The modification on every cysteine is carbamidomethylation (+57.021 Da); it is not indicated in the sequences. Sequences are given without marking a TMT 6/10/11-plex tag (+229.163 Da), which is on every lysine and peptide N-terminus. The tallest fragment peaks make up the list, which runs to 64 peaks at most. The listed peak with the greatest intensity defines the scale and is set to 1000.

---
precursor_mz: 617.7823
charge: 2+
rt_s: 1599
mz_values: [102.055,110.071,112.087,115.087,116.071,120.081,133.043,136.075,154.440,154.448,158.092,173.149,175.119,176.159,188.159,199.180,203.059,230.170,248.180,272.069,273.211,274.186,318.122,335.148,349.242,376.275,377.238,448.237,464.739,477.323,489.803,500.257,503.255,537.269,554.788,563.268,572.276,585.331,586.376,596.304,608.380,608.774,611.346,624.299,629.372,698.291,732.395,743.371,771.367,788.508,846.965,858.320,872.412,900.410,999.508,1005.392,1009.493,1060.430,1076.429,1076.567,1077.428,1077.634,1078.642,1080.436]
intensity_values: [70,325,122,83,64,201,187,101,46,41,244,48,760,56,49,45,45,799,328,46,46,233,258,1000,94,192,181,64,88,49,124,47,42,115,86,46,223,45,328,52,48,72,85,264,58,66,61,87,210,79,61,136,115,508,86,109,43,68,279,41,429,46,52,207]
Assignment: FCSFECR
Confidence: firm, 99%
Mods: only the fixed ones
Formula: C50[13C]4H80N13[15N]O15S2
Bonds covered: 6 of 6
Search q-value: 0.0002
Protein's organism: Oceanidesulfovibrio marinus
Neutral mass: 1233.550 Da
Order not fixed by the main ion series: none
Peak identities:
175.119  y1
335.148  y2
698.291  y5
858.320  y6
377.238  b1
537.269  b2
624.299  b3
771.367  b4
900.410  b5
1060.430  b6
158.092  y1-NH3
318.122  y2-NH3
349.242  a1
596.304  a3
743.371  a4
872.412  a5
608.774  parent-H2O(2+)
102.055  imm. E
112.087  imm. R-NH3
120.081  imm. F
133.043  imm. C(cam)
230.170  intact tag

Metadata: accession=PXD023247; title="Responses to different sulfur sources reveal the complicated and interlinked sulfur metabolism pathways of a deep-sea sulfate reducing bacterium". Derived from Oceanidesulfovibrio marinus. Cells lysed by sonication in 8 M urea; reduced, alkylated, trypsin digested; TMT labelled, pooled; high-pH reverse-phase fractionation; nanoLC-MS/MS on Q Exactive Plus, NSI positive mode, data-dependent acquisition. Digest: trypsin. Fragmentation: HCD; instrument: Q Exactive Plus.